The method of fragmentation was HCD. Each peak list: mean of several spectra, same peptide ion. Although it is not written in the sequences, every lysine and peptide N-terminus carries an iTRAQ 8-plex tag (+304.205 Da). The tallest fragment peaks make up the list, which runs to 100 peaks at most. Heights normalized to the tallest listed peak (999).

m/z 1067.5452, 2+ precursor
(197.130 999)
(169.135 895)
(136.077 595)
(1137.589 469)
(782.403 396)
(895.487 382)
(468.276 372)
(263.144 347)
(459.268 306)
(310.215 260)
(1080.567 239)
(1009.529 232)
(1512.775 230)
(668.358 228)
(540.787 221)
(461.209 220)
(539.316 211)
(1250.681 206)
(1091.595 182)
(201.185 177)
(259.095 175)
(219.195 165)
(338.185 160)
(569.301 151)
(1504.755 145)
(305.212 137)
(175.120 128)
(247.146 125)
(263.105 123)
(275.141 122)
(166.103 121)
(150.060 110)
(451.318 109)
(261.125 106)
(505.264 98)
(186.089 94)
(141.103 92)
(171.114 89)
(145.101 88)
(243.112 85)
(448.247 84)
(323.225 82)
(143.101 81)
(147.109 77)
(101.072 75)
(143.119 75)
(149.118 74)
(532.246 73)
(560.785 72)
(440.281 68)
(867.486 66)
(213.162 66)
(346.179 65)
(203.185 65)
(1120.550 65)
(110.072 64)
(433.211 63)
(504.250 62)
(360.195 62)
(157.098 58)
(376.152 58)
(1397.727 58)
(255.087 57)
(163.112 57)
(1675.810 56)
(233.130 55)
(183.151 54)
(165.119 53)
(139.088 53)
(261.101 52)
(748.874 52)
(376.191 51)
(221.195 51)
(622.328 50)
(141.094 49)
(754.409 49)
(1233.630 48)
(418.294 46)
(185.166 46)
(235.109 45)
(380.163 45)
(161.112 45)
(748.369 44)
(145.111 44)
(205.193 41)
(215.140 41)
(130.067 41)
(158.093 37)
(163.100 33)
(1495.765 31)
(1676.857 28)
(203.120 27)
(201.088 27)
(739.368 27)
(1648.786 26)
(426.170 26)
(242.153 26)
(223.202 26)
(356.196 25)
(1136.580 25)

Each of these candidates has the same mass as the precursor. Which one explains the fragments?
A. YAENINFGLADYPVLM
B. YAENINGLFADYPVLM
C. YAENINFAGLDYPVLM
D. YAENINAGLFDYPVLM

YAENINAGLFDYPVLM, listed as D.

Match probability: 99%
Ions assigned: 150.060 = y1; 263.144 = y2; 459.268 = y4; 622.328 = y5; 468.276 = b1; 539.316 = b2; 668.358 = b3; 782.403 = b4; 895.487 = b5; 1009.529 = b6; 1080.567 = b7; 1137.589 = b8; 1250.681 = b9; 1397.727 = b10; 1512.775 = b11; 1675.810 = b12; 1648.786 = y15-H2O; 1120.550 = b8-NH3; 1233.630 = b9-NH3; 1495.765 = b11-NH3; 440.281 = a1; 754.409 = a4; 867.486 = a5; 242.153 = AGL internal; 243.112 = NAG internal; 310.215 = PVL internal; 356.196 = INAG internal; 360.195 = YPV internal; 376.152 = DYP internal; 376.191 = LFD internal; 426.170 = FDY internal; 433.211 = GLFD internal; 136.077 = imm Y; 305.212 = whole tag